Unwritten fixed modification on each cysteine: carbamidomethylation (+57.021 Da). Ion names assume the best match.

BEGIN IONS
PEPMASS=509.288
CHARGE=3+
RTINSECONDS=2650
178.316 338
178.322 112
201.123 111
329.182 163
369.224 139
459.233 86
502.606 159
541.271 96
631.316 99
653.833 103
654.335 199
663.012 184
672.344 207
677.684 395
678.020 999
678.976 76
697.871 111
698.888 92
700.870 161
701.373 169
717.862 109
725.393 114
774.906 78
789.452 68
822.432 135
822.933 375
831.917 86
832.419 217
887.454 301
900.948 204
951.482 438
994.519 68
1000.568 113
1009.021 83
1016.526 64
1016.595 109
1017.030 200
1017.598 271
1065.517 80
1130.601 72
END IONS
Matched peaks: {"698.89": "c12^2+"}
Best match: ERFTVLVSPHVNK [60%]; or none of these [40%]

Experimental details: Sample conditions: organism: Homo sapiens; method: Orbitrap Fusion Lumos, trypsin digest, EThcD. enzyme=trypsin. The method of fragmentation was EThcD.